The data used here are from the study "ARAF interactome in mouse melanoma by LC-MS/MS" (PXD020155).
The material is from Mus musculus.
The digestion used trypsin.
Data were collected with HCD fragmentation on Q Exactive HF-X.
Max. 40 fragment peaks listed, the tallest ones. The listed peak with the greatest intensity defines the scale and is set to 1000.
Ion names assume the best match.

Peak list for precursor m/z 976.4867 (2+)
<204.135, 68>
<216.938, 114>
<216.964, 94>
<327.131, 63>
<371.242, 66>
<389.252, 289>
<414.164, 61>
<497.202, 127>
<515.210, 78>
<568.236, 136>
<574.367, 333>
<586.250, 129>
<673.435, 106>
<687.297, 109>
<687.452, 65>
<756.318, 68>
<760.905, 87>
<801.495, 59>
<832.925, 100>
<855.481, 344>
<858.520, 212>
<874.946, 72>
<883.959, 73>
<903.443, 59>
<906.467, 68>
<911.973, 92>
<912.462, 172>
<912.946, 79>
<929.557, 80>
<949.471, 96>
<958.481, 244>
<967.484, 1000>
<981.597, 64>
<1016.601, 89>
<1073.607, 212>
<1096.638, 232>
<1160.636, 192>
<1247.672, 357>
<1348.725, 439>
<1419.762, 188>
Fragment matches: 204.135 [y(2)], 389.252 [y(4)], 574.367 [y(6)], 673.435 [y(7)], 801.495 [y(9)], 858.520 [y(10)], 929.557 [y(11)], 1016.601 [y(12)], 1073.607 [y(13)], 1160.636 [y(14)], 1247.672 [y(15)], 1348.725 [y(16)], 1419.762 [y(17)], 760.905 [y(18)^2], 832.925 [y(20)^2], 911.973 [y(22)^2], 903.443 [b(22)^2], 371.242 [y(4)-H2O], 874.946 [y(21)-NH3^2], 327.131 [b(4)-H2O], 414.164 [b(5)-H2O], 515.210 [b(6)-H2O], 586.250 [b(7)-H2O], 687.297 [b(8)-H2O], 967.484 [precursor-H2O^2]
Best hit: EGTGSTATSSGSAGGAVGKGKGK
Conf.: confident, 99%
Modified residues: none
Monoisotopic mass: 1950.9607 Da
Precursor error: -0.9 ppm
Intensity explained: 70%
Bond coverage: 17 of 22
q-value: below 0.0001
Measured neutral mass: 1950.959 Da